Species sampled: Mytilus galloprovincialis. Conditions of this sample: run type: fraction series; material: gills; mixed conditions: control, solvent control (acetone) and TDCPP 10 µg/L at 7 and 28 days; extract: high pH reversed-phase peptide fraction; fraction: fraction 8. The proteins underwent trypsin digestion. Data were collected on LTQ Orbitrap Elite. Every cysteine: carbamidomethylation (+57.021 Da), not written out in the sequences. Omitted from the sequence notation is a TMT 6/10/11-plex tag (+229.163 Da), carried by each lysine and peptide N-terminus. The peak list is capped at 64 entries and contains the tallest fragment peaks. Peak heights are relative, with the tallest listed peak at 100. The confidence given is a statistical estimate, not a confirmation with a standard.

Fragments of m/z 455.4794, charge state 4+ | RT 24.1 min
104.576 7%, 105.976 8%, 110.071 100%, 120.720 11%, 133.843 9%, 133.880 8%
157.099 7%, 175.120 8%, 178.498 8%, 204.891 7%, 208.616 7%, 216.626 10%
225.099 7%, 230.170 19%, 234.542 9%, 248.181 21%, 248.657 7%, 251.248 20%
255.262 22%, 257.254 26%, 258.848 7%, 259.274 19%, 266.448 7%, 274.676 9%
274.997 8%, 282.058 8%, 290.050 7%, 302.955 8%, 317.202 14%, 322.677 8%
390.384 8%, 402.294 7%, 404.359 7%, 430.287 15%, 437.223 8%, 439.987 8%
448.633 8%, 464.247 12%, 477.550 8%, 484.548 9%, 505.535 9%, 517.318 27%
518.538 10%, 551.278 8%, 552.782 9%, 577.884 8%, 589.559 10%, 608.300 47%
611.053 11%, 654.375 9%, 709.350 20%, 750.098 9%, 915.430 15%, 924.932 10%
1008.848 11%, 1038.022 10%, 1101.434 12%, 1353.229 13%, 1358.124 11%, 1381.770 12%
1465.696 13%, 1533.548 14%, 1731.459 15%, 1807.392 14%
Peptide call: SLSHTMSHTGSSTTR - 99%
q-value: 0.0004; Organism: Mytilus galloprovincialis; Residues the ladder does not order: T5-H8, S12-T14
What each peak is: [(110.071, "Imm-H"), (175.120, "y1"), (230.170, "whole tag"), (317.202, "b1"), (402.294, "a2"), (430.287, "b2"), (464.247, "y4"), (517.318, "b3"), (551.278, "y5"), (608.300, "y6"), (654.375, "b4"), (709.350, "y7"), (915.430, "y9-H2O")]